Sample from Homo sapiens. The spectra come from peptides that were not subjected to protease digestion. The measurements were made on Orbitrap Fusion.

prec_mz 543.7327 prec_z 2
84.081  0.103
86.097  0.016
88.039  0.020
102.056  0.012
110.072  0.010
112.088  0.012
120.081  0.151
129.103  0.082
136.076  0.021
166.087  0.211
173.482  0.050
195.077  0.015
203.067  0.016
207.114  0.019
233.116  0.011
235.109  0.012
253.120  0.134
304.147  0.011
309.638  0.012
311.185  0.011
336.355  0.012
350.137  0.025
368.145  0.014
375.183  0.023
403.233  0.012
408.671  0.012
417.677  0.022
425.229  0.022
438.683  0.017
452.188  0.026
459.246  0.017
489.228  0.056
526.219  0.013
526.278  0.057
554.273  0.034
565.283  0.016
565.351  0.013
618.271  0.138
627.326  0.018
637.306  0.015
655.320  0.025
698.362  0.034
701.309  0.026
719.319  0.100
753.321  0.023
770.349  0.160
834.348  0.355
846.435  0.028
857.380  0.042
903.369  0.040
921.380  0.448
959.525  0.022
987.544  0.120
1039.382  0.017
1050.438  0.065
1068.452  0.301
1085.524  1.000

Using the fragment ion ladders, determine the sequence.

Taking the precursor at m/z 543.7327 with its charge of 2+, we get a neutral mass of 1085.451 Da.

Here is the y series, read from the C-terminus and starting from water plus a proton (19.018):
y1 166.087: +147.069 = F
y2 253.120: +87.033 = S
y3 368.145: +115.025 = D
MH+ - last y ion: 718.31 = a gap, not read here

b series from the N-terminal end, starting value H+ (1.007):
b2 304.147: +303.140 = a gap that fits M(+15.99) + R (order open)
b3 375.183: +71.036 = A
b4 489.228: +114.045 = N
b5 618.271: +129.043 = E
b6 719.319: +101.048 = T
b7 834.348: +115.029 = D
b8 921.380: +87.032 = S
Gap between the last b ion and the whole peptide (MH+, less water): 147.07 = F

What the steps support is [303.140 Da]ANETDSF; they leave the rest open.

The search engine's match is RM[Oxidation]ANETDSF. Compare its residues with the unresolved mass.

- RM[Oxidation]: calculated 303.137, observed 303.140
Whole peptide: calculated 1085.445 Da, measured 1085.451.

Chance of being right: 99%
Annotated peaks: {"88.039": "imm D", "102.056": "imm E", "112.088": "imm R-NH3", "120.081": "imm F", "166.087": "y1", "203.067": "int(DS)", "235.109": "y2-H2O", "253.120": "y2", "304.147": "b2", "309.638": "b5++", "311.185": "b3-CH4SO", "350.137": "y3-H2O", "368.145": "y3", "375.183": "b3", "408.671": "b7-H2O++", "417.677": "b7++", "425.229": "b4-CH4SO", "452.188": "b8-H2O++", "489.228": "b4", "554.273": "b5-CH4SO", "618.271": "b5", "655.320": "b6-CH4SO", "701.309": "b6-H2O", "719.319": "b6", "770.349": "b7-CH4SO", "834.348": "b7", "857.380": "b8-CH4SO", "903.369": "b8-H2O", "921.380": "b8"}